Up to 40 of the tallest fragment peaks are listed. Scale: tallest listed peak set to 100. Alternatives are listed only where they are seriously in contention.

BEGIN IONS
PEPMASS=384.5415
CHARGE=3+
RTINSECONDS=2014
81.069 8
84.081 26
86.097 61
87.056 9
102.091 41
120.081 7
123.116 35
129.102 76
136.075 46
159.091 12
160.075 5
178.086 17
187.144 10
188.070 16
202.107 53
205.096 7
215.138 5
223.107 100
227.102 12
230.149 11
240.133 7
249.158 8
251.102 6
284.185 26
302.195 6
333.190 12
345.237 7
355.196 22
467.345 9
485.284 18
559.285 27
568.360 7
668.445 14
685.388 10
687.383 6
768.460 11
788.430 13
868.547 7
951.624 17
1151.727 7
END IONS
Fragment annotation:
y1 +W	205.096
y2 +K	333.190
y4 +PE	559.285
y5 +K	687.383
y6 +T	788.430
b2 +SY	251.102
a2	223.107
internal KPE	355.196
immonium K-17	84.081
immonium L/I	86.097
immonium Y	136.075
immonium W	159.091
Proposed sequence: SYITKPEKW
Chance of being right: 99%
Other candidates: none in contention
PTMs: none | Formula: C55H82N12O15 | Calculated mass: 1150.6023 Da | Mass error: +0.4 ppm | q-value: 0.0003 | Organism: Homo sapiens | Measured neutral mass: 1150.603 Da

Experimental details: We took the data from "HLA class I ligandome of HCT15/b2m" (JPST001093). Organism: Homo sapiens. The analysis was done without digesting the sample with a protease. Acquired on Q Exactive.